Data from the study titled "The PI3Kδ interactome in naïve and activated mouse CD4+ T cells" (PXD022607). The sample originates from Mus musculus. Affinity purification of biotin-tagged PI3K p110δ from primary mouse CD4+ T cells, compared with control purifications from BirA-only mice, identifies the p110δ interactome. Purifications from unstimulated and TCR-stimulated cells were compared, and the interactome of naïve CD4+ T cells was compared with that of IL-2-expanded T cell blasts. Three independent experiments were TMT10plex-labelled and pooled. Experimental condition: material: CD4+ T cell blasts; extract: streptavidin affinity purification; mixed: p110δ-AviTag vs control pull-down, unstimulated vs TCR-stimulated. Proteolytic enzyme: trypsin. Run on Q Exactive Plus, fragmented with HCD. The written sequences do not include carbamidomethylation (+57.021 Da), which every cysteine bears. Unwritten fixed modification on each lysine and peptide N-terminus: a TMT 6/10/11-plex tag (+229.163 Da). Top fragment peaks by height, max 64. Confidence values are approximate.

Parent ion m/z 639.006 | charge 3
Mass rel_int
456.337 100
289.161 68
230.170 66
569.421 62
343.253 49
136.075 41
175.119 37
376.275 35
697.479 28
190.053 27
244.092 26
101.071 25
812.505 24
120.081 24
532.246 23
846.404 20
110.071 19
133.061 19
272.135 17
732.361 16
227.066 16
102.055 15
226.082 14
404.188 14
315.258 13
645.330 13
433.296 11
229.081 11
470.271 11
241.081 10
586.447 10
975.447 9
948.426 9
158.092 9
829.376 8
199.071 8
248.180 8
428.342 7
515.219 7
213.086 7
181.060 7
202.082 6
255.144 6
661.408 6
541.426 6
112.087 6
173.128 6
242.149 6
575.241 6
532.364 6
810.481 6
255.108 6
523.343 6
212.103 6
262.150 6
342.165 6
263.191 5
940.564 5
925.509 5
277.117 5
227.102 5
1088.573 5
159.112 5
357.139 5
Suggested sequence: LLLQDQENSLQDNR
Chance of being right: 0.99
Other possibilities: -
Monoisotopic mass: 1914.0010 Da; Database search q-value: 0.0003; Taxon: Mus musculus; Precursor neutral mass: 1913.996 Da; Stretches of unproven order: none
Annotation: 456.337 b2+, 289.161 y2+, 230.170 cleaved tag, 569.421 b3+, 343.253 b1+, 175.119 y1+, 697.479 b4+, 244.092 int. QD, 101.071 imm. Q, 812.505 b5+, 532.246 y4+, 846.404 y7+, 272.135 y2-NH3+, 732.361 y6+, 102.055 imm. E, 404.188 y3+, 315.258 a1+, 645.330 y5+, 975.447 y8+, 158.092 y1-NH3+, 829.376 y7-NH3+, 428.342 a2+, 515.219 y4-NH3+, 202.082 int. NS, 541.426 a3+, 112.087 imm. R-NH3, 242.149 int. LQ, 940.564 b6+